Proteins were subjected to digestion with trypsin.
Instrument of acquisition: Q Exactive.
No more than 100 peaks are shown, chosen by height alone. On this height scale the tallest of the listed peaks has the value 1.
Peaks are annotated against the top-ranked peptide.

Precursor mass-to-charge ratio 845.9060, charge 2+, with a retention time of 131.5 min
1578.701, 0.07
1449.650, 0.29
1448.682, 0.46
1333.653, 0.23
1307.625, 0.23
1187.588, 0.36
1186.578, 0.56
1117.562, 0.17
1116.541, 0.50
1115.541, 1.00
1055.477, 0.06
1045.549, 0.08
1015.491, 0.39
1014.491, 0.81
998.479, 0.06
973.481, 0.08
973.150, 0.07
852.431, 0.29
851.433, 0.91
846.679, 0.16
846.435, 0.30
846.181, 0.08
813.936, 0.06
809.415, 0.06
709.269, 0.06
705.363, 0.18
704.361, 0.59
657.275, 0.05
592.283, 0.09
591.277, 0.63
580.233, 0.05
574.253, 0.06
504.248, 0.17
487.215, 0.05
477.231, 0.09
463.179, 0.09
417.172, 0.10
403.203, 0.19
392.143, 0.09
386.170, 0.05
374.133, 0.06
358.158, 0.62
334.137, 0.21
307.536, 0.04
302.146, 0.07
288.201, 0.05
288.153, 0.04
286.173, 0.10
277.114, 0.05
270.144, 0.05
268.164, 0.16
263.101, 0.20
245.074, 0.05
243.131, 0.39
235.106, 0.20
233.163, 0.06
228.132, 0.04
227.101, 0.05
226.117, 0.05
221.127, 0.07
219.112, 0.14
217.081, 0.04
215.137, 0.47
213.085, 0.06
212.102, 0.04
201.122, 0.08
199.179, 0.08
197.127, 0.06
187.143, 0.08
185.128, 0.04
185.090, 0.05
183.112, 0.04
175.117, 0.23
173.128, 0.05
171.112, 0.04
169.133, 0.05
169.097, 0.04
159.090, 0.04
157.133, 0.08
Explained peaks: 175.117 y1 +R, 403.203 y4 +GGN, 504.248 y5 +T, 591.277 y6 +S, 704.361 y7 +L, 851.433 y8 +F, 1014.491 y9 +Y, 1115.541 y10 +T, 1186.578 y11 +A, 1333.653 y12 +F, 1448.682 y13 +D, 243.131 b2 +IE, 358.158 b3 +D, 386.170 y4-17, 574.253 y6-17, 487.215 b4-18, 215.137 a2, 173.128 internal-LS-28, 183.112 internal-LS-18, 201.122 internal-LS, 217.081 internal-ED-28, 219.112 internal-FA, 235.106 internal-DF-28, 245.074 internal-ED, 263.101 internal-DF, 334.137 internal-DFA, 374.133 internal-EDF-18, 392.143 internal-EDF, 463.179 internal-EDFA, 592.283 y6 isotope, 705.363 y7 isotope, 852.431 y8 isotope, 1015.491 y9 isotope, 1116.541 y10 isotope, 1187.588 y11 isotope
Leading candidate: IEDFATYFLSTGGNR (firm)
Formula: C76H111N19O25; Monoisotopic mass: 1689.7999 Da; Share of listed intensity explained: 74%; Order not shown by the fragments: I1-E2, G12-N14